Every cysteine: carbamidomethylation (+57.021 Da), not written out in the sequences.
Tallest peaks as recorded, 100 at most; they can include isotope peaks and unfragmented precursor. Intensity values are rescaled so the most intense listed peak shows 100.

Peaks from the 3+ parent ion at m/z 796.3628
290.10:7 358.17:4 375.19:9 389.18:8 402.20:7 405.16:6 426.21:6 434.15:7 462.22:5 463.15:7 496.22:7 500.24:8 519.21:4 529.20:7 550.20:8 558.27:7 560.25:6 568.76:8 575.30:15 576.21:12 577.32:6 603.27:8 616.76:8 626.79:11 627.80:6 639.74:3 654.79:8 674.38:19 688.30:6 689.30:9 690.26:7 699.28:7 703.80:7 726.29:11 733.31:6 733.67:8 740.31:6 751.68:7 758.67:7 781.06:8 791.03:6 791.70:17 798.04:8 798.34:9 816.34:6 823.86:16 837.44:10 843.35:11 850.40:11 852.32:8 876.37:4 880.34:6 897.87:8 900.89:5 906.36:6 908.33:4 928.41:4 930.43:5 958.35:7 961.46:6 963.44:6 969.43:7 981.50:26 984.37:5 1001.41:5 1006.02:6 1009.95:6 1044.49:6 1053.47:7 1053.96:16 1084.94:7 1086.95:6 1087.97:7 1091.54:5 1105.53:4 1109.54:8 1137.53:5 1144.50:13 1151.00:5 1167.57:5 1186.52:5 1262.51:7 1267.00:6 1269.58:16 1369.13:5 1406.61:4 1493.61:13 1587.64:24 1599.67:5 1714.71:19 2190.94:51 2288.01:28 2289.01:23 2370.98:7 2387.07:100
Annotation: 2387.07 = prec | 2190.94 = y19 | 2288.01 = y20 | 981.50 = y9 | 2289.01 = y20 M+1 | 674.38 = y6 | 1269.58 = y11 | 575.30 = y5 | 1493.61 = b13 | 1144.50 = y20^2 | 626.79 = y11-17^2 | 837.44 = y7 | 1109.54 = y10 | 897.87 = b16-18^2 | 703.80 = b12^2 | 963.44 = b17^2 | 1086.95 = y19-18^2 | 560.25 = internal PSSCK | 462.22 = y4 | 1091.54 = y10-18 | 1406.61 = b12 | 358.17 = y3-17
Potential peptides:
  VPSSCKEGCICQSGYVLSNNK (confidence 0.90)
Modifications: only the fixed ones; Molecular formula: C97H159N29O35S3; Calculated monoisotopic mass: 2386.0716 Da; Matched intensity: 41%; Bond coverage: 10 of 20; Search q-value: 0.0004; Observed mass: 2386.067 Da

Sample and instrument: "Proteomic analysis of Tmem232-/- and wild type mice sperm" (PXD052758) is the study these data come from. Derived from Mus musculus. Sample conditions: material: sperm from caudal epididymis; time: 8 weeks old; multiplexed genotypes: Tmem232 knockout and wild type. Digestion enzyme: trypsin. Recorded on timsTOF Pro. The peak lists were processed by MaxQuant, which moves fragments of known charge to their 1+ m/z.